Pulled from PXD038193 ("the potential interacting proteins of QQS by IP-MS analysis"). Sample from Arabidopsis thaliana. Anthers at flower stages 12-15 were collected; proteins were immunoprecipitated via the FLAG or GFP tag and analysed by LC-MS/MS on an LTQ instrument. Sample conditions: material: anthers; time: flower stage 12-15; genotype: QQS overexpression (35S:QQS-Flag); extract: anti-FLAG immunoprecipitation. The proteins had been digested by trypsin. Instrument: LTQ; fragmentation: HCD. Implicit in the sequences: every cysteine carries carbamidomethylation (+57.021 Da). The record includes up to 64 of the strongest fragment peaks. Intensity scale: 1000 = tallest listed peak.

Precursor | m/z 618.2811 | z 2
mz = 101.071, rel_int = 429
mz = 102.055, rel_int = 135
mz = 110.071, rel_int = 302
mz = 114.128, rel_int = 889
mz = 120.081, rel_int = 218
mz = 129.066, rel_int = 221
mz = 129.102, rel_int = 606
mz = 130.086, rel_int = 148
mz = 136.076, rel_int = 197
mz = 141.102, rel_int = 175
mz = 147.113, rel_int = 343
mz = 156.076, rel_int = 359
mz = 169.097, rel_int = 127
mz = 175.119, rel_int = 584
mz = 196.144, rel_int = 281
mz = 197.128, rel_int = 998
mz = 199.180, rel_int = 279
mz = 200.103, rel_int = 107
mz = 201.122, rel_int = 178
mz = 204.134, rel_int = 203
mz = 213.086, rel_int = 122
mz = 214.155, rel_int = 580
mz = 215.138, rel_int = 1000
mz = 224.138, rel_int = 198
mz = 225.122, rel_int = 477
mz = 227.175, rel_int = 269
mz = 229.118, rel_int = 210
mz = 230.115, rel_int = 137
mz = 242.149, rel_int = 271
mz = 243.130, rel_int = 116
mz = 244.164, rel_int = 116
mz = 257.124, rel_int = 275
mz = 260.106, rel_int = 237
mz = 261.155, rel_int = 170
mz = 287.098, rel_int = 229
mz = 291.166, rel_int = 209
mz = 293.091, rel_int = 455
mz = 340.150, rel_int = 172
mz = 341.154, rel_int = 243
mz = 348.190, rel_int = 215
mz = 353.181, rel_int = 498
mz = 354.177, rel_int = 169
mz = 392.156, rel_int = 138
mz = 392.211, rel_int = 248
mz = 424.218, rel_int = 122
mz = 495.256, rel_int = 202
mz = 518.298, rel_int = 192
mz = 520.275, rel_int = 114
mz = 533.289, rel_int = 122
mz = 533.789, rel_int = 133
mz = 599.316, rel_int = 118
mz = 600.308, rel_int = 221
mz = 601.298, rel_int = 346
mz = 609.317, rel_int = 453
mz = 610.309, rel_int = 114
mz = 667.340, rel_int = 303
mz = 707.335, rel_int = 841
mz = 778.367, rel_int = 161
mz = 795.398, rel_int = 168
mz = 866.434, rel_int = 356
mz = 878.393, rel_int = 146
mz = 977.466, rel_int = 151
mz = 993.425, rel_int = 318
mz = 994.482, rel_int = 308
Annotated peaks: 102.055: a(1), 120.081: Imm-F, 129.102: y(1)-H2O, 130.086: y(1)-NH3, 147.113: y(1), 215.138: a(2), 225.122: b(2)-H2O, 243.130: b(2), 261.155: y(2), 287.098: DGN internal, 340.150: b(3)-H2O, 348.190: y(3), 495.256: y(4), 707.335: y(6), 878.393: y(8), 993.425: y(9)
Candidates, best first:
  EIDGNPDFSNK (confident, 99%)
Mods: none | Calculated monoisotopic mass: 1234.5466 Da | Error: +0.9 ppm | Intensity explained: 29% | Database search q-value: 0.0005 | Observed mass: 1234.548 Da | Order taken from the database: E1-I2, G4-N5, P6-D7
Probably co-isolated: QIQAQFQTSGK/2 at m/z 618.32, with 204.134: y(2), 242.149: b(2), 291.166: y(3), 392.211: y(4), 520.275: y(5), 667.340: y(6), 795.398: y(7), 866.434: y(8)